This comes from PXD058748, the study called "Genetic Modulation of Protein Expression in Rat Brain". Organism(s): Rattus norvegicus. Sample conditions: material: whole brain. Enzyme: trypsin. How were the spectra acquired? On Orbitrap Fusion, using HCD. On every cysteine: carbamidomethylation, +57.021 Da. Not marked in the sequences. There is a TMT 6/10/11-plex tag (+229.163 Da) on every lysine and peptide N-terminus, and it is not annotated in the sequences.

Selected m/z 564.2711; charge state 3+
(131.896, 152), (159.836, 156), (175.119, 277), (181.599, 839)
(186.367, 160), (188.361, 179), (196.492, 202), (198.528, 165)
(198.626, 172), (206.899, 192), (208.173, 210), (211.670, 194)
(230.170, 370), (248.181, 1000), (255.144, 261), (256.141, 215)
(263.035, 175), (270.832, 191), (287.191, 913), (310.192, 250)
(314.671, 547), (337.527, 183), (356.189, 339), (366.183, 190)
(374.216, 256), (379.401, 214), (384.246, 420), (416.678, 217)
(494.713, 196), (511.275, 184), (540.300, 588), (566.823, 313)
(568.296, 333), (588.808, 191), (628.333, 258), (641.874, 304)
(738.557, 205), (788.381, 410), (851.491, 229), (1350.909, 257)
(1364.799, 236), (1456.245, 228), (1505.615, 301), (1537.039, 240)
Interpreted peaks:
175.119 → y1
374.216 → y4
511.275 → y5
256.141 → y5^2+
568.296 → y6
366.183 → y7^2+
788.381 → y8
287.191 → b1
384.246 → b2
628.333 → b4
230.170 → intact tag
Candidates, best first: {"GPPM(ox)M(ox)GAGYGHGAAR": "very high"}
Mods: oxidation on M4 and oxidation on M5 | Formula: C68[13C]4H112N21[15N]O21S2 | Calculated monoisotopic mass: 1689.7918 Da | Precursor mass error: -0.2 ppm | Cleavages seen: 9 of 14 | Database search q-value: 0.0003 | Residues whose order the peaks leave open: P3-M4, M5-A7, G12-A14